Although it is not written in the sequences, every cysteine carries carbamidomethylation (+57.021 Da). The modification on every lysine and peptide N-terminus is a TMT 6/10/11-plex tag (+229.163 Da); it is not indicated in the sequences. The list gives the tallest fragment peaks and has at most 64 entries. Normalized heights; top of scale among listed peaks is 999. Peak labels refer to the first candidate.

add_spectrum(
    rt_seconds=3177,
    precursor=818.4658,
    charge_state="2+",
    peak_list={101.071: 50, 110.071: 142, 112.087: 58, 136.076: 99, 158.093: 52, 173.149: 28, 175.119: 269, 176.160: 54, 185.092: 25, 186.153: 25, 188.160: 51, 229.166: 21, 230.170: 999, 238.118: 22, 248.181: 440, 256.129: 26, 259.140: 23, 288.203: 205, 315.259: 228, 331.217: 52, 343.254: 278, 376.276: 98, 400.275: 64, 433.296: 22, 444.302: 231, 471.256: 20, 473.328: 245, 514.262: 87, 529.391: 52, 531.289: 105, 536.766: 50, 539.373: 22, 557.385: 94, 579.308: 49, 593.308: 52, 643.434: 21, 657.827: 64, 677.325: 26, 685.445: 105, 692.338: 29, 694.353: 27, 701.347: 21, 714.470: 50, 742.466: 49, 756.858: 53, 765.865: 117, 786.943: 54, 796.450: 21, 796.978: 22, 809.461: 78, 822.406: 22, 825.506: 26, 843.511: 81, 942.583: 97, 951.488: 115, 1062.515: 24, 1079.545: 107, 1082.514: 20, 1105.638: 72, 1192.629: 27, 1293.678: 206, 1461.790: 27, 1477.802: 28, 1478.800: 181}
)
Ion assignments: {"101.07": "imm. Q", "112.09": "imm. R-NH3", "136.08": "imm. Y", "158.09": "y1-NH3", "175.12": "y1", "185.09": "int PS", "230.17": "cleaved tag", "238.12": "int PSA-H2O", "256.13": "int PSA", "259.14": "y2-NH3", "315.26": "a1", "343.25": "b1", "444.30": "b2", "514.26": "y5-NH3", "529.39": "a3", "531.29": "y5", "539.37": "b3-H2O", "557.39": "b3", "677.33": "y6-NH3", "685.45": "b4", "694.35": "y6", "714.47": "a5", "742.47": "b5", "809.46": "parent-H2O^2", "825.51": "b6-H2O", "843.51": "b6", "942.58": "b7", "951.49": "y9", "1062.52": "y10-NH3", "1079.55": "y10", "1105.64": "b8", "1192.63": "y11", "1293.68": "y12"}
Suggested sequence: ITIQGTVYPSATR
ID confidence: confident, 99%
Formula: C70[13C]4H123N18[15N]O22 | Calculated mass: 1634.9195 Da | Error: -1.5 ppm | Bond coverage: 9 of 12 | Species: Oreochromis niloticus | Order not shown by the fragments: P9-T12

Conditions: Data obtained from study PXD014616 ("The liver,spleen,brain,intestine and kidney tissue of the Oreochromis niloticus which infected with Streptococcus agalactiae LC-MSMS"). The sample comes from Oreochromis niloticus niloticus. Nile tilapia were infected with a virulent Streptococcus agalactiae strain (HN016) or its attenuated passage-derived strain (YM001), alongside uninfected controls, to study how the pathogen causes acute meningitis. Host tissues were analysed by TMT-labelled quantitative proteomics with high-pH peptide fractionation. Recorded for this sample: fraction: 10. Digested with trypsin. Setup: Q Exactive, HCD.